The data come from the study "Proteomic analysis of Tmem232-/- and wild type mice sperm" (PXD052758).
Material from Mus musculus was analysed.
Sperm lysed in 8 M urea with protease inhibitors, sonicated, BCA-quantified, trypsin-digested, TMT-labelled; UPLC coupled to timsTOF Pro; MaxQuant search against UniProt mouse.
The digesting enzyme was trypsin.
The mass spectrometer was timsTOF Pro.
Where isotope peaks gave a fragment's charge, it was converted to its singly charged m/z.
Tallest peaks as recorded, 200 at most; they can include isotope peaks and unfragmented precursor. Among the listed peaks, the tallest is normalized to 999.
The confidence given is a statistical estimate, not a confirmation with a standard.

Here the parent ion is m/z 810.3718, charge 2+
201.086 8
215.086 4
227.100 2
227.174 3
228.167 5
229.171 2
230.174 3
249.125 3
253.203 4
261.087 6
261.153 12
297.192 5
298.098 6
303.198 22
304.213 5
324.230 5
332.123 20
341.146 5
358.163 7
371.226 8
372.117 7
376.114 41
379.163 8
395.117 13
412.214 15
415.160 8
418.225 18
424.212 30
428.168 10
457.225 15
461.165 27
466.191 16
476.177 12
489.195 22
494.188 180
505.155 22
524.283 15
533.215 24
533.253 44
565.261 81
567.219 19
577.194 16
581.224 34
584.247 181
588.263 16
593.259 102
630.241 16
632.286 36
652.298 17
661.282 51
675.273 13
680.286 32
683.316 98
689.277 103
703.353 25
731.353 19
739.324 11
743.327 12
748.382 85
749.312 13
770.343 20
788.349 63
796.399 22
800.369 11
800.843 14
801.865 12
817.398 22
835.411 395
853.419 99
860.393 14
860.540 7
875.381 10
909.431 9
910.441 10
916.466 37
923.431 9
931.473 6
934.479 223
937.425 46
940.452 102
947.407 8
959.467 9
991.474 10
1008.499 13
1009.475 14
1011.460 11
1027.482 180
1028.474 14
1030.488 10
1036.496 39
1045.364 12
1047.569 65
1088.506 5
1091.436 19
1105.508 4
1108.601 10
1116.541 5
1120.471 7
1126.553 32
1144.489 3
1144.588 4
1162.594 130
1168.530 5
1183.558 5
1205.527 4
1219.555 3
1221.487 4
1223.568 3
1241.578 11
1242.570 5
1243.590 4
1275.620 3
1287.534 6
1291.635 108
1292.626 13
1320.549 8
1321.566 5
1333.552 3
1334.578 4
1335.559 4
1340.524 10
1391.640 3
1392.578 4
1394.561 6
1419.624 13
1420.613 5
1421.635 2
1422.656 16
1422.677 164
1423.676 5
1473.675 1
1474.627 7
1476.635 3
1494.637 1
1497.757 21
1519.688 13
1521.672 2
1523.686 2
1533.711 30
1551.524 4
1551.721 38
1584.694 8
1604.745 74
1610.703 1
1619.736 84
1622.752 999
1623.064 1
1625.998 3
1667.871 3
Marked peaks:
261.15 → y2 +NK
424.21 → y3 +Y
584.25 → y4 +C(cam)
683.32 → y5 +V
796.40 → y6 +L
853.42 → y7 +G
940.45 → y8 +S
1027.48 → y9 +S
1126.55 → y10 +V
1241.58 → y11 +D
1392.58 → y12 +C(triox)
228.17 → b2 +VK
379.16 → b3 +C(triox)
494.19 → b4 +D
593.26 → b5 +V
680.29 → b6 +S
937.43 → b9 +SGL
1036.50 → b10 +V
567.22 → y4-17
923.43 → y8-17
1009.48 → y9-18
1223.57 → y11-18
476.18 → b4-18
749.31 → b7-18
466.19 → a4
565.26 → a5
652.30 → a6
909.43 → a9
1008.50 → a10
801.87 → parent-17^2
1619.74 → parent
229.17 → b2 M+1
910.44 → a9 M+1
Sequence: VKC(triox)DVSSGLVC(cam)YNK, 0.85
Theoretical neutral mass: 1618.7331 Da
Intensity explained: 29%
Source protein: Mucin-2 (Muc5b, E9Q5I3)
Organism: Mus musculus
Neutral mass: 1618.729 Da
Residues whose order the peaks leave open: V1-K2, N13-K14